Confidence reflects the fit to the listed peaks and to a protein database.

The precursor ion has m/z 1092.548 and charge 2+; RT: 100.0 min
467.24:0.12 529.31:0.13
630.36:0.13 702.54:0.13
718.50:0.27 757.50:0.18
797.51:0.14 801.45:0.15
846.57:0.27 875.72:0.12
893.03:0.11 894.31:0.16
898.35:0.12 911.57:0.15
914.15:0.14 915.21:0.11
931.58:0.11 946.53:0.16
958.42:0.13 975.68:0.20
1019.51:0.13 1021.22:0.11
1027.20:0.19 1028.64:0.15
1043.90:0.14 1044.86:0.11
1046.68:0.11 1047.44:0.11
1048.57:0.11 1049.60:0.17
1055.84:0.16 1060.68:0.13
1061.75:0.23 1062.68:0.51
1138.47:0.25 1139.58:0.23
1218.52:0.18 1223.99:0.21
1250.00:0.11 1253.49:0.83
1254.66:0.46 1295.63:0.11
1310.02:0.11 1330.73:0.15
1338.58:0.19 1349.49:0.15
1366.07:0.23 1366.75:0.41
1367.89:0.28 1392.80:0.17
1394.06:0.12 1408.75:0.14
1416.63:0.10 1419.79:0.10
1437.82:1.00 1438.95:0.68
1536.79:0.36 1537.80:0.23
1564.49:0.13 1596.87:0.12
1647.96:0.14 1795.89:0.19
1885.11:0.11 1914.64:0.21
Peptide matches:
  EK[+43.0058]LAYVALDYEQELETAR (prob. 30%)
  [+43.0058]-EKLAYVALDYEQELETAR (prob. 10%)
  something else (prob. 60%)
The fragments leave the site open.
Identified fragments for the leading candidate: 467.24 is b4-H2O | 630.36 is b5-H2O | 718.50 is y6 | 801.45 is b7-NH3 | 846.57 is y7 | 931.58 is b8 | 975.68 is y8 | 1028.64 is b9-H2O | 1046.68 is b9 | 1138.47 is y9 | 1253.49 is y10 | 1254.66 is y10 13C | 1338.58 is b11 | 1366.75 is y11 | 1367.89 is y11 13C | 1419.79 is y12-H2O | 1437.82 is y12 | 1438.95 is y12 13C | 1536.79 is y13 | 1537.80 is y13 13C

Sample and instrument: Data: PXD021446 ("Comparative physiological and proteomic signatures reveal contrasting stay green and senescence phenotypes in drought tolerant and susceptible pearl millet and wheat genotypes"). The study covers Triticum aestivum and [Pennisetum] glaucum subsp. monodii. The sample: extract: total protein, SDS-PAGE pre-fractionated, in-gel tryptic digest. Proteins were digested with trypsin. Spectra were recorded on LTQ Orbitrap Elite using CID fragmentation. Fragment m/z values are accurate only to about 0.5.